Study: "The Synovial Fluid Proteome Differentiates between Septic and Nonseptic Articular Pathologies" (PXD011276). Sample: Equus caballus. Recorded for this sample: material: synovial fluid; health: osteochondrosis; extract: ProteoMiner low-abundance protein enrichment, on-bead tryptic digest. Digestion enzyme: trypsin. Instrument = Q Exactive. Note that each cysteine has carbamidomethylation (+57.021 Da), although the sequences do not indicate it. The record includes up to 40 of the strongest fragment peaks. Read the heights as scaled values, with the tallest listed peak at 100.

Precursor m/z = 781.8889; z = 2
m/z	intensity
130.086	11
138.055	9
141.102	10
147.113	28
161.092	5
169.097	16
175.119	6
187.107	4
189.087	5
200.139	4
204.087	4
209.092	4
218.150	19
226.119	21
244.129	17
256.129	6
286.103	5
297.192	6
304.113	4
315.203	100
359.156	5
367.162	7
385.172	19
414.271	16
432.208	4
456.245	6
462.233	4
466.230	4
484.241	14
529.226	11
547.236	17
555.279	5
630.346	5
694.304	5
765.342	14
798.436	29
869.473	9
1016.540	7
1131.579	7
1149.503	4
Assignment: TSDKDFAPASEVPAK
Certainty: 0.99
Competing matches: none
PTMs: none; Error: +0.5 ppm; Intensity explained: 84%; Backbone bonds with an ion: 11 of 14
Marked peaks:
130.086	11	y1-NH3
138.055	9	?
141.102	10	int AP-CO
147.113	28	y1
161.092	5	a2
169.097	16	int AP
175.119	6	?
187.107	4	?
189.087	5	b2
200.139	4	y2-H2O
204.087	4	?
209.092	4	?
218.150	19	y2
226.119	21	?
244.129	17	int DK
256.129	6	int PAS
286.103	5	b3-H2O
297.192	6	y3-H2O
304.113	4	b3
315.203	100	y3
359.156	5	int DKD
367.162	7	?
385.172	19	int PASE
414.271	16	y4
432.208	4	b4
456.245	6	?
462.233	4	int KDFA
466.230	4	?
484.241	14	int PASEV
529.226	11	b5-H2O
547.236	17	b5
555.279	5	?
630.346	5	y6
694.304	5	b6
765.342	14	b7
798.436	29	y8
869.473	9	y9
1016.540	7	y10
1131.579	7	?
1149.503	4	b11